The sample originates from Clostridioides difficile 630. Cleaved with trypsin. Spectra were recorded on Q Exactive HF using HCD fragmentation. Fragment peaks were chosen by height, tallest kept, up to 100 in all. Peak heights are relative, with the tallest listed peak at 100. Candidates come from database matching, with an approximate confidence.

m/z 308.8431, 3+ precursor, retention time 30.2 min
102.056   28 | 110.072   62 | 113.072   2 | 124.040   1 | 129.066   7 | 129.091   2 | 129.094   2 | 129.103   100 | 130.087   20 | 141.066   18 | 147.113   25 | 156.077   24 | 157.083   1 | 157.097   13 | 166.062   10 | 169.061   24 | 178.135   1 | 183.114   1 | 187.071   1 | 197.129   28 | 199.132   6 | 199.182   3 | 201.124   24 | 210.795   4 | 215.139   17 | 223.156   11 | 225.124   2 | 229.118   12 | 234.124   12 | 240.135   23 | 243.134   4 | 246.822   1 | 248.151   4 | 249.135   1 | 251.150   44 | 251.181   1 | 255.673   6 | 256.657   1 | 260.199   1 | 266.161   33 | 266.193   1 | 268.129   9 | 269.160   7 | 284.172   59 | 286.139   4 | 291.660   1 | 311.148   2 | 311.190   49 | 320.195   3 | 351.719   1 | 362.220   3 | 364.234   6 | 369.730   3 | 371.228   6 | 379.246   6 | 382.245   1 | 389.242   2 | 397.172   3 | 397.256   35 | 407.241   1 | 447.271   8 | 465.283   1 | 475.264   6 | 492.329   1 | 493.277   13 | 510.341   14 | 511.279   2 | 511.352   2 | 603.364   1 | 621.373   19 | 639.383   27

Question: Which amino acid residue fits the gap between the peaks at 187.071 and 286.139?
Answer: The residue mass of valine (V) is 99.068, which matches the gap of 99.068.

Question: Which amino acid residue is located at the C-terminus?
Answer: Lysine, i.e. K.

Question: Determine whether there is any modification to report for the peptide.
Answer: No, none.

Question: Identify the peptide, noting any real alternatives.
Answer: EGVEILHK (firm)

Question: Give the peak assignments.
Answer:
102.056 a(1)+
110.072 immonium H
129.103 y(1)-H2O+
130.087 y(1)-NH3+
147.113 y(1)+
157.097 GV internal
169.061 b(2)-H2O+
187.071 b(2)+
199.132 y(3)++
201.124 VE-CO internal
215.139 EI-CO internal
223.156 LH-CO internal
225.124 EI-H2O internal
229.118 VE internal
243.134 EI internal
246.822 y(6)+++
251.150 LH internal
255.673 y(4)++
266.161 y(2)-H2O+
268.129 b(3)-H2O+
284.172 y(2)+
286.139 b(3)+
311.190 y(5)-H2O++
320.195 y(5)++
364.234 ILH internal
369.730 y(6)++
379.246 y(3)-H2O+
397.172 b(4)-H2O+
397.256 y(3)+
492.329 y(4)-H2O+
493.277 EILH internal
510.341 y(4)+
621.373 y(5)-H2O+
639.383 y(5)+